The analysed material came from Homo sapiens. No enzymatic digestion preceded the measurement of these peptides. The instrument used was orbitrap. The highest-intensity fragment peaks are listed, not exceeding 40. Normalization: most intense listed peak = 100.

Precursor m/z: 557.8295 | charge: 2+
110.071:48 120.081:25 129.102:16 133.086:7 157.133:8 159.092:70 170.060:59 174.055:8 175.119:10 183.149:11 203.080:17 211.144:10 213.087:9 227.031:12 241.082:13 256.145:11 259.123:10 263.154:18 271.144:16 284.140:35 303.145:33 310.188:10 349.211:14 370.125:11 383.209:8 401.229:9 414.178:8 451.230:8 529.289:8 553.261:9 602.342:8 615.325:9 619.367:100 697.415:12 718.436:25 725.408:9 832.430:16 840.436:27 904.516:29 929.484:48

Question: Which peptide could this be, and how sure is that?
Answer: LPWVPPHLR [high, 99%]

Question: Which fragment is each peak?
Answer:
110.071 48 immonium H
120.081 25 ?
129.102 16 ?
133.086 7 ?
157.133 8 ?
159.092 70 immonium W
170.060 59 ?
174.055 8 ?
175.119 10 y1
183.149 11 a2
203.080 17 ?
211.144 10 b2
213.087 9 ?
227.031 12 ?
241.082 13 ?
256.145 11 ?
259.123 10 ?
263.154 18 ?
271.144 16 ?
284.140 35 ?
303.145 33 ?
310.188 10 y5 2+
349.211 14 ?
370.125 11 ?
383.209 8 internal PWV
401.229 9 ?
414.178 8 ?
451.230 8 ?
529.289 8 ?
553.261 9 ?
602.342 8 y5-NH3
615.325 9 ?
619.367 100 y5
697.415 12 ?
718.436 25 y6
725.408 9 ?
832.430 16 ?
840.436 27 ?
904.516 29 y7
929.484 48 ?

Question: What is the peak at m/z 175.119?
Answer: Assignment for m/z 175.119: y1, i.e. the last residue (R), charge 1+.

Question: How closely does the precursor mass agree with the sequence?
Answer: Theoretical m/z 557.8296; mass error -0.3 ppm.

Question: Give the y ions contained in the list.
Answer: y1, y5, y6 and y7.